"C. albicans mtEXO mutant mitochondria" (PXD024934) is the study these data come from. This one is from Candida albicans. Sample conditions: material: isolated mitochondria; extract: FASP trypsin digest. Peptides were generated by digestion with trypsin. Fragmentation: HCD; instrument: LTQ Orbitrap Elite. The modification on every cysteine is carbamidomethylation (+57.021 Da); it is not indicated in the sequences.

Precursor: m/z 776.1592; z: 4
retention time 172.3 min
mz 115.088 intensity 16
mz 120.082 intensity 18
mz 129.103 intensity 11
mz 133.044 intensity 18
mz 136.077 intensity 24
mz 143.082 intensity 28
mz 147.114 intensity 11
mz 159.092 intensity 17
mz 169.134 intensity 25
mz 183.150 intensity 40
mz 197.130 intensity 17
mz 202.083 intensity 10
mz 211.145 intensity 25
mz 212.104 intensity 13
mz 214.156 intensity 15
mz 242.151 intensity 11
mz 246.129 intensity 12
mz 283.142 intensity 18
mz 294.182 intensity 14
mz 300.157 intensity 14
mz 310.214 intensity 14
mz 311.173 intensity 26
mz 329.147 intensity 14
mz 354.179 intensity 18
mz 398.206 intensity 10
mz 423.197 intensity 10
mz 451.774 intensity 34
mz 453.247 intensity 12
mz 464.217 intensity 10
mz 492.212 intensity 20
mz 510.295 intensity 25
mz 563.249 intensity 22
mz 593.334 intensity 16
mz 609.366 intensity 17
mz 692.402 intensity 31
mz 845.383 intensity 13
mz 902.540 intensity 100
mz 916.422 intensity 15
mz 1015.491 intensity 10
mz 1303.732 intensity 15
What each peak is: 115.088 = a(2), 120.082 = imm. F, 129.103 = y(1)-H2O, 133.044 = imm. C(cam), 136.077 = imm. Y, 143.082 = b(2), 147.114 = y(1), 183.150 = internal PI-CO, 197.130 = y(3)²⁺, 202.083 = internal SN, 211.145 = internal PI, 212.104 = internal PN, 242.151 = internal AAV, 283.142 = internal APN, 294.182 = y(2), 300.157 = internal VAE, 310.214 = internal VPI, 311.173 = internal NPV, 329.147 = b(4), 354.179 = internal APNA, 398.206 = internal SNPV, 451.774 = y(8)²⁺, 453.247 = internal PNAAV, 464.217 = a(5), 492.212 = b(5), 510.295 = internal PIVAE, 563.249 = b(6), 593.334 = y(5), 609.366 = internal PIVAEV, 692.402 = y(6), 845.383 = b(9), 902.540 = y(8), 916.422 = b(10), 1015.491 = b(11), 1303.732 = y(12)
Assignment: AAADYAPNAAVCIISNPVNSTVPIVAEVFK
Match probability: 90%
Chemical formula: C139H221N35O43S | Calculated mass: 3100.5903 Da | Bonds covered: 14 of 29 | Source protein: Malate dehydrogenase (MDH1-1, Q5AMP4) | Position in protein: 119-148 | Residues whose order the peaks leave open: A3-D4, P7-A9, C12-V18, N19-V22, P23-I24, A26-E27